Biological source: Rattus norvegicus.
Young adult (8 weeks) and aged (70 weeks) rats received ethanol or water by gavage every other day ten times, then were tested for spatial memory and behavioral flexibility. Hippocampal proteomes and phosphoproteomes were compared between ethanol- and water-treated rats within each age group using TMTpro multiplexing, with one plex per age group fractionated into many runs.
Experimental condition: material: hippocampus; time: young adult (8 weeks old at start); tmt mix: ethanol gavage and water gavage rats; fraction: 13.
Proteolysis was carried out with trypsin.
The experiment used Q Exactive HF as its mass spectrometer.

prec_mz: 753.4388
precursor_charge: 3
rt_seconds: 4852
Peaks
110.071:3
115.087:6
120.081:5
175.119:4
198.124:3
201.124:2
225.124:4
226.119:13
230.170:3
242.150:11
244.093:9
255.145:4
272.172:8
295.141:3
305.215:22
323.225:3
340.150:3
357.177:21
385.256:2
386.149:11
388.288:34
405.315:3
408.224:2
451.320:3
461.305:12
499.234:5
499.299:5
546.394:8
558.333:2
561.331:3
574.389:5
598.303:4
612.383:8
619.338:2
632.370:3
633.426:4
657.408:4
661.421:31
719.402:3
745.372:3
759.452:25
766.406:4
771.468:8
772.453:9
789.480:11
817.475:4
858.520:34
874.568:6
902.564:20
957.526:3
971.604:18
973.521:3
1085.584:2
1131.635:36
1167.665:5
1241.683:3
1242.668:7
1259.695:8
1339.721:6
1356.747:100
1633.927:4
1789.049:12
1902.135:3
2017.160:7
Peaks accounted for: 120.081 Imm-F, 175.119 y1, 198.124 internal PQ-CO, 225.124 b2-NH3, 226.119 internal PQ, 242.150 b2, 244.093 internal QD, 255.145 y2-NH3, 272.172 y2, 305.215 cleaved tag, 340.150 b3-NH3, 357.177 b3, 385.256 y3, 386.149 internal PQC[Carbamidomethyl], 499.234 internal PQC[Carbamidomethyl]I, 499.299 y4, 546.394 internal LK[TMTpro], 598.303 internal PQC[Carbamidomethyl]IV, 612.383 y5, 661.421 internal DLK[TMTpro], 745.372 internal PQC[Carbamidomethyl]IVF, 759.452 y6, 789.480 internal QDLK[TMTpro], 858.520 y7, 874.568 a5, 902.564 b5, 971.604 y8, 1131.635 y9, 1242.668 y10-NH3, 1259.695 y10, 1339.721 y11-NH3, 1356.747 y11, 1789.049 y12, 1902.135 y13, 2017.160 y14
Peptide: IQDLK[TMTpro]PQC[Carbamidomethyl]IVFLNIPR (prob. 0.99)
Modified residues: a TMTpro tag on K5 and carbamidomethylation on C8; Molecular formula: C97[13C]7H173N25[15N]2O26S; Precursor mass error: +0.2 ppm; Intensity explained: 77%; Source protein: Diacylglycerol kinase zeta (Dgkz, O08560); Residues: 518-533; Observed mass: 2257.295 Da